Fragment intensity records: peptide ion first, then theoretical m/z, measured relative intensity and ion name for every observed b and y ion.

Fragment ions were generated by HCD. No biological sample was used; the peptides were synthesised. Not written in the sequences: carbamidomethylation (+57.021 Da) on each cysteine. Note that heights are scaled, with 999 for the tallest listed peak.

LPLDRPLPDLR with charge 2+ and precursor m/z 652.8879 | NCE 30
* 175.119 -> 54 (y1+)
* 211.144 -> 18 (b2+)
* 288.203 -> 999 (y2+)
* 433.764 -> 117 (y7++)
* 439.255 -> 7 (b4+)
* 509.290 -> 6 (b9++)
* 595.356 -> 33 (b5+)
* 596.346 -> 21 (y10++)
* 710.420 -> 46 (y6+)
* 805.493 -> 10 (b7+)
* 1017.573 -> 804 (b9+)
* 1130.657 -> 19 (b10+)

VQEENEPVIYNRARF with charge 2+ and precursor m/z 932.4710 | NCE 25
* 228.134 -> 102 (b2+)
* 357.177 -> 101 (b3+)
* 568.322 -> 999 (y9++)
* 632.844 -> 103 (y10++)
* 689.865 -> 625 (y11++)
* 729.305 -> 223 (b6+)
* 754.386 -> 631 (y12++)
* 818.908 -> 180 (y13++)
* 849.932 -> 427 (b14++)
* 925.426 -> 98 (b8+)
* 1135.637 -> 260 (y9+)

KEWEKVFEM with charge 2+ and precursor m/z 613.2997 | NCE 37
* 150.058 -> 999 (y1+)
* 258.145 -> 719 (b2+)
* 279.101 -> 112 (y2+)
* 426.169 -> 104 (y3+)
* 444.224 -> 556 (b3+)
* 573.267 -> 602 (b4+)
* 653.333 -> 412 (y5+)
* 701.362 -> 631 (b5+)
* 800.430 -> 394 (b6+)
* 947.499 -> 237 (b7+)
* 968.455 -> 244 (y7+)

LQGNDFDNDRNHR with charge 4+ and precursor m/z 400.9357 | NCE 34
* 175.119 -> 999 (y1+)
* 242.150 -> 272 (b2+)
* 291.665 -> 366 (y4++)
* 299.171 -> 100 (b3+)
* 312.178 -> 174 (y2+)
* 349.178 -> 85 (y5++)
* 406.200 -> 600 (y6++)
* 426.221 -> 116 (y3+)
* 463.713 -> 708 (y7++)
* 528.241 -> 128 (b5+)
* 537.247 -> 124 (y8++)
* 680.293 -> 51 (y11++)

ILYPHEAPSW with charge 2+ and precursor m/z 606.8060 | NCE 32
* 205.097 -> 682 (y1+)
* 227.175 -> 999 (b2+)
* 292.129 -> 352 (y2+)
* 389.182 -> 563 (y3+)
* 412.719 -> 54 (b7++)
* 460.219 -> 239 (y4+)
* 624.350 -> 114 (b5+)
* 726.321 -> 603 (y6+)
* 753.393 -> 239 (b6+)
* 823.373 -> 770 (y7+)
* 824.430 -> 520 (b7+)
* 986.437 -> 921 (y8+)
* 1008.515 -> 197 (b9+)
* 1099.521 -> 213 (y9+)

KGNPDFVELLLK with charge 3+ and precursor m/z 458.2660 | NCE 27
* 147.113 -> 149 (y1+)
* 186.124 -> 28 (b2+)
* 243.686 -> 13 (y4++)
* 256.627 -> 56 (b5++)
* 260.197 -> 211 (y2+)
* 300.167 -> 362 (b3+)
* 330.161 -> 11 (b6++)
* 357.742 -> 77 (y6++)
* 373.281 -> 129 (y3+)
* 397.219 -> 81 (b4+)
* 431.276 -> 30 (y7++)
* 486.365 -> 246 (y4+)
* 512.246 -> 773 (b5+)
* 537.316 -> 33 (y9++)
* 615.408 -> 999 (y5+)
* 659.315 -> 780 (b6+)
* 714.476 -> 426 (y6+)
* 758.383 -> 135 (b7+)
* 861.544 -> 249 (y7+)
* 887.426 -> 79 (b8+)
* 1000.510 -> 33 (b9+)

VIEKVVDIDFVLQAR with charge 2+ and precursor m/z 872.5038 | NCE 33
* 175.119 -> 257 (y1+)
* 213.160 -> 272 (b2+)
* 342.202 -> 191 (b3+)
* 374.215 -> 72 (y3+)
* 470.297 -> 144 (b4+)
* 487.299 -> 102 (y4+)
* 569.366 -> 427 (b5+)
* 586.367 -> 92 (y5+)
* 668.434 -> 73 (b6+)
* 701.906 -> 64 (y12++)
* 733.436 -> 334 (y6+)
* 848.462 -> 316 (y7+)
* 961.547 -> 414 (y8+)
* 1076.573 -> 629 (y9+)
* 1175.642 -> 999 (y10+)
* 1274.710 -> 555 (y11+)
* 1531.848 -> 85 (y13+)

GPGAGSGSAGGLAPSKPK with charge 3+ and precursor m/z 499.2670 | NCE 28
* 147.113 -> 84 (y1+)
* 155.081 -> 216 (b2+)
* 212.103 -> 89 (b3+)
* 244.166 -> 101 (y2+)
* 278.676 -> 299 (y5++)
* 283.140 -> 131 (b4+)
* 314.195 -> 183 (y6++)
* 340.162 -> 54 (b5+)
* 372.261 -> 36 (y3+)
* 459.293 -> 37 (y4+)
* 535.304 -> 61 (y12++)
* 556.345 -> 999 (y5+)
* 578.820 -> 47 (y13++)
* 607.330 -> 471 (y14++)
* 627.382 -> 278 (y6+)
* 642.849 -> 106 (y15++)
* 671.360 -> 503 (y16++)
* 699.306 -> 120 (b10+)
* 756.327 -> 392 (b11+)
* 854.509 -> 67 (y9+)
* 869.411 -> 154 (b12+)
* 940.448 -> 42 (b13+)

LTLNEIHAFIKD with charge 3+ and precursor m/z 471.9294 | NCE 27
* 134.045 -> 93 (y1+)
* 215.139 -> 463 (b2+)
* 262.140 -> 354 (y2+)
* 365.698 -> 51 (y6++)
* 375.224 -> 79 (y3+)
* 486.761 -> 39 (y8++)
* 522.292 -> 48 (y4+)
* 543.783 -> 421 (y9++)
* 593.329 -> 143 (y5+)
* 600.325 -> 999 (y10++)
* 650.848 -> 679 (y11++)
* 730.388 -> 196 (y6+)
* 843.472 -> 146 (y7+)
* 972.515 -> 107 (y8+)
* 1039.557 -> 116 (b9+)
* 1086.558 -> 148 (y9+)

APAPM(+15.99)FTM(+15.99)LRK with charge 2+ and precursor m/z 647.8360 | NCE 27
* 147.113 -> 245 (y1+)
* 169.097 -> 198 (b2+)
* 240.134 -> 172 (b3+)
* 528.272 -> 999 (y8++)
* 563.791 -> 237 (y9++)
* 612.317 -> 298 (y10++)
* 1055.538 -> 175 (y8+)
* 1126.575 -> 107 (y9+)

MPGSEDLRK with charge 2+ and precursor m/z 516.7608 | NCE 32
* 147.113 -> 69 (y1+)
* 229.101 -> 26 (b2+)
* 286.122 -> 19 (b3+)
* 303.214 -> 18 (y2+)
* 373.154 -> 11 (b4+)
* 374.203 -> 16 (y6++)
* 416.298 -> 175 (y3+)
* 443.708 -> 8 (b8++)
* 451.241 -> 999 (y8++)
* 531.325 -> 41 (y4+)
* 617.224 -> 27 (b6+)
* 660.367 -> 30 (y5+)
* 747.400 -> 68 (y6+)
* 804.421 -> 290 (y7+)
* 901.474 -> 278 (y8+)

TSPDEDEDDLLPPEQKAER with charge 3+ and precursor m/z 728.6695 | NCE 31
* 175.119 -> 24 (y1+)
* 189.087 -> 105 (b2+)
* 304.162 -> 2 (y2+)
* 375.199 -> 16 (y3+)
* 429.227 -> 91 (y7++)
* 477.754 -> 999 (y8++)
* 503.294 -> 13 (y4+)
* 534.296 -> 25 (y9++)
* 590.838 -> 9 (y10++)
* 631.352 -> 35 (y5+)
* 648.351 -> 11 (y11++)
* 705.865 -> 11 (y12++)
* 760.395 -> 16 (y6+)
* 770.386 -> 12 (y13++)
* 827.900 -> 26 (y14++)
* 857.448 -> 190 (y7+)
* 892.421 -> 34 (y15++)
* 949.934 -> 53 (y16++)
* 954.500 -> 728 (y8+)
* 998.461 -> 110 (y17++)
* 1004.333 -> 18 (b9+)
* 1067.584 -> 38 (y9+)
* 1117.417 -> 12 (b10+)
* 1180.668 -> 10 (y10+)
* 1295.695 -> 5 (y11+)

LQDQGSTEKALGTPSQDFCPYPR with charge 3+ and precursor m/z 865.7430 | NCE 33
* 175.119 -> 173 (y1+)
* 242.150 -> 576 (b2+)
* 272.172 -> 249 (y2+)
* 357.177 -> 225 (b3+)
* 435.235 -> 119 (y3+)
* 532.288 -> 506 (y4+)
* 633.782 -> 354 (y10++)
* 684.306 -> 113 (y11++)
* 692.318 -> 394 (y5+)
* 839.387 -> 446 (y6+)
* 954.414 -> 441 (y7+)
* 1058.511 -> 122 (b10+)
* 1082.472 -> 144 (y8+)
* 1169.504 -> 306 (y9+)
* 1177.540 -> 129 (y21++)
* 1266.557 -> 999 (y10+)
* 1424.626 -> 419 (y12+)
* 1426.717 -> 143 (b14+)
* 1608.748 -> 185 (y14+)